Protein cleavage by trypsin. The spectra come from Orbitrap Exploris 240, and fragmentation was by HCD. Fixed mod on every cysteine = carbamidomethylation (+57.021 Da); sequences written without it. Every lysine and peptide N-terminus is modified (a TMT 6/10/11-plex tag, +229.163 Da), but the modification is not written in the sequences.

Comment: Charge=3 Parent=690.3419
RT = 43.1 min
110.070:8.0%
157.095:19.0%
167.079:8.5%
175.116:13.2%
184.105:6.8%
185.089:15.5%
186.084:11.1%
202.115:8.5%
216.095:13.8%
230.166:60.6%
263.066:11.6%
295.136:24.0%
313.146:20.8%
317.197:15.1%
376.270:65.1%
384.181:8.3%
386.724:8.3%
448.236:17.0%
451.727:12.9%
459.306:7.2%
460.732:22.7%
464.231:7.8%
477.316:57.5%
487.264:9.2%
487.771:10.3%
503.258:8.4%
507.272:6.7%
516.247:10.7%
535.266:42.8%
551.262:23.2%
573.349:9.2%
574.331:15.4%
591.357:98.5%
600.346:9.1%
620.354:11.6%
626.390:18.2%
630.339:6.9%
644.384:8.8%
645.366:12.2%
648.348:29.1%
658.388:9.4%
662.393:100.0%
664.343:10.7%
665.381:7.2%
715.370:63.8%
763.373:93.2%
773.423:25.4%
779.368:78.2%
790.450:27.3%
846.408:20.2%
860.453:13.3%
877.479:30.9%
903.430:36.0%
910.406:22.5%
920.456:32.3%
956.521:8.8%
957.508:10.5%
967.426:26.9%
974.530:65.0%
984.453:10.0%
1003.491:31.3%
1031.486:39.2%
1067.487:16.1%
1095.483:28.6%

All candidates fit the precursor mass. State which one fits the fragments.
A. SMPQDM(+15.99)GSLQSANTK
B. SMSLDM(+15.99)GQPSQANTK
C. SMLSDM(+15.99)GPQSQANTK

(B)

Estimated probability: 98%
Identified fragments: y1 = 376.270; y2 = 477.316; y3 = 591.357; y4 = 662.393; y5 = 790.450; y6 = 877.479; y7 = 974.530; y7(2+) = 487.771; b1 = 317.197; b2 = 448.236; b3 = 535.266; b4 = 648.348; b5 = 763.373; b6 = 910.406; b7 = 967.426; b8 = 1095.483; y2-H2O = 459.306; y3-H2O = 573.349; y3-NH3 = 574.331; y4-H2O = 644.384; y4-NH3 = 645.366; y5-NH3 = 773.423; y5-H2O(2+) = 386.724; y6-NH3 = 860.453; y7-H2O = 956.521; y7-NH3 = 957.508; b4-H2O = 630.339; b6-CH4SO = 846.408; b7-CH4SO = 903.430; b8-CH4SO = 1031.486; a3 = 507.272; a4 = 620.354; a8 = 1067.487; PS-CO internal = 157.095; PS-H2O internal = 167.079; PS internal = 185.089; GQ internal = 186.084; SQ internal = 216.095; DM(+15.99) internal = 263.066; QPS-H2O internal = 295.136; QPS internal = 313.146; PSQA internal = 384.181; tag ion = 230.166